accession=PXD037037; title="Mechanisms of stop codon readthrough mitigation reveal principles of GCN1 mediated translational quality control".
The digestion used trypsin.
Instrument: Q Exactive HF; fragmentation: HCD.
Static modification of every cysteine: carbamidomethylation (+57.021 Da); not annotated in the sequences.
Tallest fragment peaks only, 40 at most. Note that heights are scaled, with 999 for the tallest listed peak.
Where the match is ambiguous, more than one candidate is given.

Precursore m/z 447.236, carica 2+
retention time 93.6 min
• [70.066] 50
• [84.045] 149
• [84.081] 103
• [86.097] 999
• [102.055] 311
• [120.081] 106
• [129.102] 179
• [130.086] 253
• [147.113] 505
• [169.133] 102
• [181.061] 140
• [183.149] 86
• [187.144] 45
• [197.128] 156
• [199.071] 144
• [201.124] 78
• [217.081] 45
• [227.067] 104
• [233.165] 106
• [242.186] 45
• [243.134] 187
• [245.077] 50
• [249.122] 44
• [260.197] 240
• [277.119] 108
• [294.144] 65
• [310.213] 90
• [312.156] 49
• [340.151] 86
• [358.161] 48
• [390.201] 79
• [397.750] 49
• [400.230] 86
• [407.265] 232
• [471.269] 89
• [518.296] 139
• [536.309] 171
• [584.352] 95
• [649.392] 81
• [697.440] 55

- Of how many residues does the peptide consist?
  7 residues.

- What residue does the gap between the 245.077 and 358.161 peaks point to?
  Observed difference: 113.084. Matching residue: leucine or isoleucine (L/I). Residue mass: 113.084.

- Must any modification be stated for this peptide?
  The answer is no.

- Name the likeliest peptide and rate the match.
  EDLEFLK, secure

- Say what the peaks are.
  m/z 147.113: y1
m/z 260.197: y2
m/z 407.265: y3
m/z 536.309: y4
m/z 649.392: y5
m/z 245.077: b2
m/z 358.161: b3
m/z 129.102: y1-H2O
m/z 130.086: y1-NH3
m/z 242.186: y2-H2O
m/z 518.296: y4-H2O
m/z 227.067: b2-H2O
m/z 340.151: b3-H2O
m/z 102.055: a1
m/z 217.081: a2
m/z 243.134: int(LE)
m/z 249.122: int(EF-CO)
m/z 277.119: int(EF)
m/z 390.201: int(LEF)
m/z 84.045: immonium E-H2O
m/z 84.081: immonium K-NH3
m/z 86.097: immonium L/I
m/z 120.081: immonium F

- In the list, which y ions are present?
  y1, y2, y3, y4 and y5.